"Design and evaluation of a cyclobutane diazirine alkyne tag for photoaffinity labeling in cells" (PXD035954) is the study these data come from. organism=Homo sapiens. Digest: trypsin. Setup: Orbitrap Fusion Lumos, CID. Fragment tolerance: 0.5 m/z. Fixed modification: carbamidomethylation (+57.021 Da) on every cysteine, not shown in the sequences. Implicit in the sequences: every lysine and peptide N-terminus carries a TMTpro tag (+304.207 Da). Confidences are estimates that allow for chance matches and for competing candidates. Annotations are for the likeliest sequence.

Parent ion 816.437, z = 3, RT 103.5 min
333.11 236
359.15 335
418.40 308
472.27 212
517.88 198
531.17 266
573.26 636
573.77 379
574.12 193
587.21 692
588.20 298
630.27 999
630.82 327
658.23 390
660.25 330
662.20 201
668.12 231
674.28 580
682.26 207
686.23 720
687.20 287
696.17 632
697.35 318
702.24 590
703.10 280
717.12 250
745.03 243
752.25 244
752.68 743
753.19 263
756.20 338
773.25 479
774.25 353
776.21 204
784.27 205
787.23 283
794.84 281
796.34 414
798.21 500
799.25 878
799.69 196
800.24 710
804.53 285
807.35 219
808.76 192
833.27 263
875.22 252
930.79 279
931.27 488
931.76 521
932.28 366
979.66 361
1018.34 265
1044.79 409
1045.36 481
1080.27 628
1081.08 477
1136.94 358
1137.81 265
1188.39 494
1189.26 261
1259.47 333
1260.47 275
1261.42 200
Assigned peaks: {"y3": 359.15, "y4": 472.27, "y5": 587.21, "y5 13C": 588.20, "y6": 658.23, "b10^2": 674.28, "b12^2": 796.34, "b5": 833.27, "b15^2": 931.27, "b16-18^2 or y18^2": 979.66, "b17^2": 1045.36, "b18^2": 1080.27, "b19^2": 1136.94, "y11": 1188.39, "y11 13C": 1189.26, "b9": 1259.47, "b9 13C": 1260.47}
Likeliest peptide: IAQSEAELISDEAQADLALR
Match confidence: 0.90
Modified residues: only the fixed ones; Explained intensity: 28%; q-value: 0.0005; From protein: Unconventional myosin-VI (MYO6, Q9UM54); Position in protein: 1016-1035; Order not shown by the fragments: I1-E5, A6-I9, D11-E12, A13-Q14